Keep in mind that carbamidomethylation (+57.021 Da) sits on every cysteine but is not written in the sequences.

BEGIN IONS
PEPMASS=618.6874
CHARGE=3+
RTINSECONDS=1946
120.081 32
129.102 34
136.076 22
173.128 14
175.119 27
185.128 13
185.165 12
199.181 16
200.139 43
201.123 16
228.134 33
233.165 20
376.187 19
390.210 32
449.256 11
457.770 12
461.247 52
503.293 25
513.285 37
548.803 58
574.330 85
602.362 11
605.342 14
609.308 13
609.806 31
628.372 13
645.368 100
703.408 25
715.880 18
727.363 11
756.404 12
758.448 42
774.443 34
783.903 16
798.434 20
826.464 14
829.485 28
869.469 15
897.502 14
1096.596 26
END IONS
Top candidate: NILKEVEAQALALATNR
Estimated confidence: firm, 99%
Modified residues: none
Calculated mass: 1853.0371 Da
Matched intensity: 62%
Marked peaks:
175.119 y1
185.128 internal AL
200.139 a2
228.134 b2
390.210 y3
449.256 b8++
461.247 y4
513.285 b9++
548.803 b10++
574.330 y5
605.342 b11++
645.368 y6
758.448 y7
774.443 b15-H2O++
826.464 b7
829.485 y8
897.502 b8
1096.596 b10

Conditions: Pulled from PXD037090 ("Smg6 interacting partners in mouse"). This sample is of Mus musculus origin. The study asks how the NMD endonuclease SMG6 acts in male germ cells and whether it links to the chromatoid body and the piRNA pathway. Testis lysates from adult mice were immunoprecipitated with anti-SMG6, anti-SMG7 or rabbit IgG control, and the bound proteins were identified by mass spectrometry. Sample details: material: chromatoid body from testis; genotype: Smg6 germ-cell conditional knockout (Ngn3-Cre); extract: DDX4 immunoprecipitation (chromatoid body isolation). The sample was digested using trypsin. For these measurements the instrument was LTQ Orbitrap Elite and fragmentation was done by HCD.